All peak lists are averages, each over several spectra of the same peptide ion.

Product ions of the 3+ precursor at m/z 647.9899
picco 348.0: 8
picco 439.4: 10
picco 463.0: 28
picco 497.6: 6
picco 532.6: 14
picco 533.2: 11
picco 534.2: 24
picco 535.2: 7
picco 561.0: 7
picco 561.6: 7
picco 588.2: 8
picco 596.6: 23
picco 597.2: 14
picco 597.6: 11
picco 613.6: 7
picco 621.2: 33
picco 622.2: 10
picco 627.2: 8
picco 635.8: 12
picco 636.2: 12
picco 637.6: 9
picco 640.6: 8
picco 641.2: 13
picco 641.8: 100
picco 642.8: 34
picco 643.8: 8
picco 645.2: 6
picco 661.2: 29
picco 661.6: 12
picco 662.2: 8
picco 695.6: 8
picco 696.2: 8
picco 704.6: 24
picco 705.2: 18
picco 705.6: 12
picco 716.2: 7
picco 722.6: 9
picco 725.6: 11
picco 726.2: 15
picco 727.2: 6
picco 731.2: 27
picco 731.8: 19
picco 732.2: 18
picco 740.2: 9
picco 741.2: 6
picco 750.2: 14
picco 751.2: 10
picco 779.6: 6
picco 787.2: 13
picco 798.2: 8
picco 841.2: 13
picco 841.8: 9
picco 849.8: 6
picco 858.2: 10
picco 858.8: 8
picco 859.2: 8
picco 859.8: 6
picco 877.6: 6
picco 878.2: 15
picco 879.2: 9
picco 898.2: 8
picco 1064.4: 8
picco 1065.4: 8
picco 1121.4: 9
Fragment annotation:
- y4, 348.0
- y5, 463.0
- y6, 534.2
- y7, 621.2
- y8, 750.2
- y10, 878.2
- y13++, 613.6
- y15++, 722.6
- y16++, 779.6
- y18++, 858.2
- b6, 645.2
- b7, 716.2
- b10, 1064.4
- b10++, 532.6
- b11, 1121.4
- b13++, 661.2
- b15++, 740.2
- b6-H2O, 627.2
- precursor-H2O+++, 641.8
- y6 M+1, 535.2
- y7 M+1, 622.2
- y10 M+1, 879.2
Suggested sequence: LLGTLFANYAGAESADSGGK (secure)
PTMs: none
Formula: C85H132N22O30
Matched intensity: 43%
Order not fixed by the main ion series: G3-T4, N8-A10, S17-K20

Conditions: This sample is of Danio rerio origin. The technique used to fragment the peptides was CID. Low-resolution MS/MS; allow 0.5 m/z on fragment masses.